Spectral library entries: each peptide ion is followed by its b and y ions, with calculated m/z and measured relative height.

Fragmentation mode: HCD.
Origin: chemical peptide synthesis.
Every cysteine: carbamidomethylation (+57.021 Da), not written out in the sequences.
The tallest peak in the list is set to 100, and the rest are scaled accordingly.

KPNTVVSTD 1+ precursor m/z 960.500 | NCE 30
226.15 20.0 b2
322.12 4.0 y3
340.20 14.0 b3
441.25 16.0 b4
540.31 97.0 b5
639.38 100.0 b6
726.41 35.0 b7
827.46 24.0 b8
832.40 24.0 y8

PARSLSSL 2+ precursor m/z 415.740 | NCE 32
132.10 100.0 y1
169.10 5.0 b2
206.62 9.0 b4^2
219.13 64.0 y2
263.16 12.0 b5^2
306.17 3.0 y3
306.68 25.0 b6^2
325.20 19.0 b3
350.19 11.0 b7^2
412.23 24.0 b4
525.31 54.0 b5
612.35 79.0 b6
662.38 17.0 y6
699.38 71.0 b7
733.42 68.0 y7

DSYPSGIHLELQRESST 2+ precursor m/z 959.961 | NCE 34
120.07 3.0 y1
203.07 18.0 b2
207.10 5.0 y2
366.13 10.0 b3
463.18 5.0 b4
531.77 2.0 y9^2
579.27 22.0 y5
600.30 52.0 y10^2
607.24 8.0 b6
656.85 3.0 y11^2
685.36 11.0 y12^2
707.33 21.0 y6
720.32 7.0 b7
728.87 10.0 y13^2
748.88 2.0 b13^2
777.40 100.0 y14^2
813.40 4.0 b14^2
820.42 38.0 y7
856.92 3.0 b15^2
857.38 17.0 b8
858.93 12.0 y15^2
900.43 2.0 b16^2
902.45 7.0 y16^2
949.46 56.0 y8
970.46 5.0 b9
1062.54 53.0 y9
1099.51 6.0 b10
1199.60 57.0 y10
1212.59 2.0 b11
1312.69 3.0 y11
1369.71 3.0 y12

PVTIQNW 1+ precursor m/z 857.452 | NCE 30
197.13 33.0 b2
205.10 19.0 y1
298.18 100.0 b3
319.14 18.0 y2
411.26 27.0 b4
447.20 18.0 y3
539.32 28.0 b5
560.28 4.0 y4
653.36 10.0 b6
661.33 3.0 y5

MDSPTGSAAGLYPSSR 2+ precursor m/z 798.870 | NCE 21
334.11 9.0 b3
446.24 100.0 y4
609.30 52.0 y5
632.32 97.0 y13^2
675.84 77.0 y14^2
722.38 10.0 y6
747.30 14.0 b8
779.40 45.0 y7
818.33 22.0 b9
850.44 31.0 y8
875.36 10.0 b10
921.48 23.0 y9
988.44 26.0 b11
1008.51 21.0 y10
1065.53 15.0 y11
1151.50 36.0 b12
1166.58 10.0 y12
1263.63 19.0 y13

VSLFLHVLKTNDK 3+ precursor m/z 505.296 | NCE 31
147.11 10.0 y1
187.11 26.0 b2
262.14 9.0 y2
303.17 3.0 y5^2
376.18 6.0 y3
477.23 14.0 y4
477.77 41.0 y8^2
534.31 26.0 y9^2
605.33 14.0 y5
607.85 49.0 y10^2
664.39 46.0 y11^2
697.40 11.0 b6
707.91 100.0 y12^2
718.41 29.0 y6
817.48 28.0 y7
954.54 27.0 y8
1067.62 8.0 y9
1214.69 2.0 y10